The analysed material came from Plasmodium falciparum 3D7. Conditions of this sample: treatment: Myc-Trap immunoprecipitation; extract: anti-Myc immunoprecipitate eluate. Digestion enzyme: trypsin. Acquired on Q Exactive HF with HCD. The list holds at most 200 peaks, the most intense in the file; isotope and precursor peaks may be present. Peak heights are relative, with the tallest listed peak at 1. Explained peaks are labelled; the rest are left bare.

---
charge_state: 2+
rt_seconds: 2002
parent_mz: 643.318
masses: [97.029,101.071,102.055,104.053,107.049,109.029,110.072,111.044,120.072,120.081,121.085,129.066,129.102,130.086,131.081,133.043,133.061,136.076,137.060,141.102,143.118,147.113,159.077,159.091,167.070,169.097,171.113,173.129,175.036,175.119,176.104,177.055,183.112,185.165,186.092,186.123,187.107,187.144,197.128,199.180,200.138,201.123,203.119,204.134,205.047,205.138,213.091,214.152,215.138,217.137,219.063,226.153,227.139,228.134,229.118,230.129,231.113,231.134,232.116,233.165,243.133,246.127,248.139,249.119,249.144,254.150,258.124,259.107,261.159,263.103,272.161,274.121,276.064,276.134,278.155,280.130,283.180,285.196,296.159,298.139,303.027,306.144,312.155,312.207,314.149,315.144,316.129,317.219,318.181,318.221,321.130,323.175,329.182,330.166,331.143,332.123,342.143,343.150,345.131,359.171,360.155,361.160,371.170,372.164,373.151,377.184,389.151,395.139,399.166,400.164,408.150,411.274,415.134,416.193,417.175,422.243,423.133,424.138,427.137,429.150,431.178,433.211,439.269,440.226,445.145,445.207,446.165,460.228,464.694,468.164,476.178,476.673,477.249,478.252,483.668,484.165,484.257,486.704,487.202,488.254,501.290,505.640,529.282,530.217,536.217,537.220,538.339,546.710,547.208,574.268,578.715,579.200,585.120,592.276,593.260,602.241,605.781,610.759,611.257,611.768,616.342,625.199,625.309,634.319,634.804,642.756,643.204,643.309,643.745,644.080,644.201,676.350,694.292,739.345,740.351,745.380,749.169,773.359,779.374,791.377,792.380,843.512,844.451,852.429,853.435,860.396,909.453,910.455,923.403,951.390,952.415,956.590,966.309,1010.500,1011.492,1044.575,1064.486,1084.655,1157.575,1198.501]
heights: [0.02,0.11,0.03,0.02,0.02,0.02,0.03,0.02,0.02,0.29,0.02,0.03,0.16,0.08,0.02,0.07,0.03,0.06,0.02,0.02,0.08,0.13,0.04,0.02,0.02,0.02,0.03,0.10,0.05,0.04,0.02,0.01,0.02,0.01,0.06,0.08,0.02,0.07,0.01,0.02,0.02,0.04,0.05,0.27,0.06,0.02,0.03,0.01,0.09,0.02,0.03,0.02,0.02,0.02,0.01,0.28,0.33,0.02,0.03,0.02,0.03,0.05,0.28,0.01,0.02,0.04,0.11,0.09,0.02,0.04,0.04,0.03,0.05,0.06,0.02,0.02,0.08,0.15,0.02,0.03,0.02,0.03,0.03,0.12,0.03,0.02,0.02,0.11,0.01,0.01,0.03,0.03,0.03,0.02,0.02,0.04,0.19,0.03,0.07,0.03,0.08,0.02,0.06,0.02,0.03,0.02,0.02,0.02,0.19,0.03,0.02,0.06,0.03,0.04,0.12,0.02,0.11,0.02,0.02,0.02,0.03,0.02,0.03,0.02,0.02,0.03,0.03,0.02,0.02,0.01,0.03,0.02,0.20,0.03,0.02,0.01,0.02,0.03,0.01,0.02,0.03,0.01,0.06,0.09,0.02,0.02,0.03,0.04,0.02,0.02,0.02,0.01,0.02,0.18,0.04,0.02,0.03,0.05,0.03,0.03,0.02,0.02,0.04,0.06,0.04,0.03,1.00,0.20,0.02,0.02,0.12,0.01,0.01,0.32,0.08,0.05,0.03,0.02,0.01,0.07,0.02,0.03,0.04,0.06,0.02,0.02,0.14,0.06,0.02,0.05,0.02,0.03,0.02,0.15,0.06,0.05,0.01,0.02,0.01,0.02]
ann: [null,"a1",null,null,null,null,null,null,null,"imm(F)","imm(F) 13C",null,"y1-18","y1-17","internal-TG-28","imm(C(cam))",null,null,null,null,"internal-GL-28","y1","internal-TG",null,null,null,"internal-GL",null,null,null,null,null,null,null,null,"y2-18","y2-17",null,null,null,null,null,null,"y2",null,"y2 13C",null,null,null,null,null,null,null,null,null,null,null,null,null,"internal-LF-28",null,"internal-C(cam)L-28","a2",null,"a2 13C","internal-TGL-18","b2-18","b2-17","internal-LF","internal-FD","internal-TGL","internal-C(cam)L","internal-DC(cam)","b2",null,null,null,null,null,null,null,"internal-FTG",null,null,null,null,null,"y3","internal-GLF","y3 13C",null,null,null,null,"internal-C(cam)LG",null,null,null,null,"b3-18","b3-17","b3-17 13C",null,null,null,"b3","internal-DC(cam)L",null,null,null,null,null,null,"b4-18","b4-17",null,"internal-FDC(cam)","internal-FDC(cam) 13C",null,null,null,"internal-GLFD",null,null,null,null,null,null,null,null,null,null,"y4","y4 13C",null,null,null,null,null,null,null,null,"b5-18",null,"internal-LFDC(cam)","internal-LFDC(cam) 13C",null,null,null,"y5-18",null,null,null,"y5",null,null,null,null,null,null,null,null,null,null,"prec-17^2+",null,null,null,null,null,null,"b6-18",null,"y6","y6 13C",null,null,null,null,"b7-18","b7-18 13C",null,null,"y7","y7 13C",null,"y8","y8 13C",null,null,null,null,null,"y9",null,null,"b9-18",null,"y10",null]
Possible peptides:
#1 QFTGLFDC(cam)LGK (99%)
Modifications: carbamidomethylation on C8
Elemental formula: C58H88N14O17S
Calculated monoisotopic mass: 1284.6173 Da
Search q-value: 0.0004
Source protein: ADP/ATP translocase (Q25692)
Residues the ladder does not order: none